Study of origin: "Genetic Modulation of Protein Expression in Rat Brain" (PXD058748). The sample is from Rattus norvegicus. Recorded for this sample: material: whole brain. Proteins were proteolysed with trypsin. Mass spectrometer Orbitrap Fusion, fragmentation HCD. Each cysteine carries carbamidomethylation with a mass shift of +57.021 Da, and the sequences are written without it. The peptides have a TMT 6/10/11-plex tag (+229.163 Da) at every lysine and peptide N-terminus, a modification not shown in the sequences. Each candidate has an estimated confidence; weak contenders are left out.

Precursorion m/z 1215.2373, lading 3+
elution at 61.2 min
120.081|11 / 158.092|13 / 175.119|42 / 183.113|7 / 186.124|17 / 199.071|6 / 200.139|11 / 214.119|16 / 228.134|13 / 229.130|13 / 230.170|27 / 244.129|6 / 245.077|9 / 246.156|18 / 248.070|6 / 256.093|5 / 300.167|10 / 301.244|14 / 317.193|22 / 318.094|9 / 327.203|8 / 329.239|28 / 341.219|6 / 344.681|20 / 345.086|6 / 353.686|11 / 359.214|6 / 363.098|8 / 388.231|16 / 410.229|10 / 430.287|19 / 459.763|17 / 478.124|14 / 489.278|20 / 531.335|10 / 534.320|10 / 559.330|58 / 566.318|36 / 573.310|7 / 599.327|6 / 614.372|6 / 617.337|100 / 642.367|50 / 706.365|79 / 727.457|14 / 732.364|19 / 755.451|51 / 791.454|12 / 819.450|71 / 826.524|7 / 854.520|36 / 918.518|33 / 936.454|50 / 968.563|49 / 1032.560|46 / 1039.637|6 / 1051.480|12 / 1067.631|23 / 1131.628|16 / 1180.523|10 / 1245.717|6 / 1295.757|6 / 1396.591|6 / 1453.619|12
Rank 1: VTEM(ox)LVNVLNICSDDELGSEEDGFDGATAAAR, confident
PTMs: oxidation on M4; Calculated monoisotopic mass: 3642.6868 Da; Error: +0.9 ppm; Matched intensity: 86%; Cleavages seen: 20 of 31; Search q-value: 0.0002; Observed mass: 3642.690 Da
Peak annotations: y1+ at 175.119; y2+ at 246.156; y3+ at 317.193; y4+ at 388.231; y5+ at 489.278; y7+ at 617.337; y8+ at 732.364; y10+ at 936.454; y11+ at 1051.480; y12+ at 1180.523; y14+ at 1396.591; y15+ at 1453.619; b1+ at 329.239; b2+ at 430.287; b3+ at 559.330; b4+ at 706.365; b5+ at 819.450; b6+ at 918.518; b7+ at 1032.560; b8+ at 1131.628; y1-NH3+ at 158.092; y2-NH3+ at 229.130; y3-NH3+ at 300.167; y7-H2O+ at 599.327; b4-CH4SO+ at 642.367; b5-CH4SO+ at 755.451; b6-CH4SO+ at 854.520; b7-CH4SO+ at 968.563; b8-CH4SO+ at 1067.631; a1+ at 301.244; a3+ at 531.335; a5+ at 791.454; int. VN-CO at 186.124; int. LN-CO at 200.139; int. VN at 214.119; int. LN at 228.134; int. ATA at 244.129; int. DE at 245.077; int. CS at 248.070; int. SDD at 318.094; int. LVN at 327.203; int. LNI at 341.219; int. CSD-H2O at 345.086; int. CSD at 363.098; int. CSDD at 478.124; imm(F) at 120.081; tag ion at 230.170